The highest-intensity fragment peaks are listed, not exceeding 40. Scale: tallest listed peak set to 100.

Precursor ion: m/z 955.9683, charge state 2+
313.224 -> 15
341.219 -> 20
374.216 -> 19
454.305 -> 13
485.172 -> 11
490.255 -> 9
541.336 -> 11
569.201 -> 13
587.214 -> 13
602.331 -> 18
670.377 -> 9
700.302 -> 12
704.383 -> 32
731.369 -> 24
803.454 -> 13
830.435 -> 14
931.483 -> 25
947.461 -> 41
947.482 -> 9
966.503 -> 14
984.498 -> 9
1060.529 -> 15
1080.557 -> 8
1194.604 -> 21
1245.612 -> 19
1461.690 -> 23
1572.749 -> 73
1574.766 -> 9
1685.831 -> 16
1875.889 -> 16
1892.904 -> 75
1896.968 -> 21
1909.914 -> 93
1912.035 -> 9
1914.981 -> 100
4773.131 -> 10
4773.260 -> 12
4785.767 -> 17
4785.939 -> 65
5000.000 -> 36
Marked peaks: 490.26 y4, 587.21 b5-NH3, 700.30 b6-NH3, 704.38 y6, 803.45 y7, 947.46 p-NH3++, 966.50 y8, 1080.56 y9, 1194.60 y10
Ranked matches:
1. QC[+57.0215]VDTINNYVTLDDLK [0.90]
PTMs: carbamidomethylation on C2; Elemental formula: C81H131N21O30S; Theoretical neutral mass: 1909.9091 Da; Bonds covered: 6 of 15; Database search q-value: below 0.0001; Neutral mass: 1909.922 Da; Order taken from the database: Q1-I6, T11-L12, D13-K16

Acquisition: The biological source of the sample is Adineta vaga. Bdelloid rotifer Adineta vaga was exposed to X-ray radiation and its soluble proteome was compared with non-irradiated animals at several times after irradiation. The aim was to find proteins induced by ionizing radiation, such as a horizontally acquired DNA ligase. Enzyme: trypsin. These spectra were measured on timsTOF Pro.